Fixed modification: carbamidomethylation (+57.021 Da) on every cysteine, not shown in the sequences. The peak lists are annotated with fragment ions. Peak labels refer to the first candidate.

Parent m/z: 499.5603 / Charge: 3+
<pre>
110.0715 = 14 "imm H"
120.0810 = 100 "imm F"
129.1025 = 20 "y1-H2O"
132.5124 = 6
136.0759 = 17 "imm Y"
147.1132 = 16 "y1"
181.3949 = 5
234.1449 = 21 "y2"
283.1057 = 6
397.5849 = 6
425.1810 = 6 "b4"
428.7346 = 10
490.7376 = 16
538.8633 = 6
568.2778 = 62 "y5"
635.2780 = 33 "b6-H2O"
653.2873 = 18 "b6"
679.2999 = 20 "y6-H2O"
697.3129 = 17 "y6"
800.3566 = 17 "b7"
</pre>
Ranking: {"EGHTLDFEGNYSK": 0.99}
Modifications: none
Formula: C65H93N17O24
Monoisotopic mass: 1495.6579 Da
Mass error: +0.8 ppm
Matched intensity: 87%
Backbone bonds with an ion: 6 of 12
Protein match: Outer membrane receptor for ferrienterochelin and colicins (SAMN05444388_103236, A0A1M5KW87)
Order not fixed by the main ion series: E1-T4, L5-D6, G9-Y11

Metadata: Species: Flavobacterium johnsoniae. Experimental condition: strain: CJ1827 (streptomycin-resistant derivative of ATCC 17061); material: cell lysate; medium: Casitone Yeast Extract (CYE); extract: anti-GFP co-immunoprecipitation after DSSO cross-linking. Protein cleavage by trypsin. Measurements were performed with Q Exactive Plus as the instrument. The peak lists were processed by MaxQuant, which moves fragments of known charge to their 1+ m/z.